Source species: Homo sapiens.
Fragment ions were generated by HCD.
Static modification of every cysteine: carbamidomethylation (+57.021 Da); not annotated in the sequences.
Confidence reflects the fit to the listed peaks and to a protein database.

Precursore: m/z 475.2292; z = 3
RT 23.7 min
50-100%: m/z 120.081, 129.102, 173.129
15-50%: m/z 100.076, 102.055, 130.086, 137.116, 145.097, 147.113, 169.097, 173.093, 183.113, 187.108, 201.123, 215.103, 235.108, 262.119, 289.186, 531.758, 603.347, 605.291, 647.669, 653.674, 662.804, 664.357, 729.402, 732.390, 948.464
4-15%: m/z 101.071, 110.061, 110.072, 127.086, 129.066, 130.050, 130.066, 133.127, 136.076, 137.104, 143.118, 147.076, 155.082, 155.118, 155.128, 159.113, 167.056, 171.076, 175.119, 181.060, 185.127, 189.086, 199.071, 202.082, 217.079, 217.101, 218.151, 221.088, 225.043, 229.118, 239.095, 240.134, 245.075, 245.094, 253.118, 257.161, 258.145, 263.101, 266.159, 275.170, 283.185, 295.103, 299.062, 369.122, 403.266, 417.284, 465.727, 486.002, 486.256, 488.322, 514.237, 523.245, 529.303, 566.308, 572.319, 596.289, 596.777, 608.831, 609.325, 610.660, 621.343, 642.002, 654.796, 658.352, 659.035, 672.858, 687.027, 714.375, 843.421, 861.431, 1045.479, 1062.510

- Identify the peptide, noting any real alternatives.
  VDFNSEEDAKAAK
Posterior probability: 0.99
Alternative assignments: none close

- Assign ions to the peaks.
  147.113 = y1; 218.151 = y2; 289.186 = y3; 145.097 = y3 2+; 417.284 = y4; 488.322 = y5; 603.347 = y6; 732.390 = y7; 861.431 = y8; 948.464 = y9; 1062.510 = y10; 531.758 = y10 2+; 605.291 = y11 2+; 662.804 = y12 2+; 215.103 = b2; 129.102 = y1-H2O; 130.086 = y1-NH3; 201.123 = y2-NH3; 714.375 = y7-H2O; 843.421 = y8-H2O; 465.727 = y9-H2O 2+; 1045.479 = y10-NH3; 523.245 = y10-NH3 2+; 596.289 = y11-H2O 2+; 596.777 = y11-NH3 2+; 187.108 = a2; 102.055 = imm(E); 120.081 = imm(F)

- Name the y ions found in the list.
  y1, y2, y3, y4, y5, y6, y7, y8, y9, y10, y11 and y12.

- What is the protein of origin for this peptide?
  Nucleolin (NCL, P19338), residues 615 to 627.

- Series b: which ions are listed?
  b2.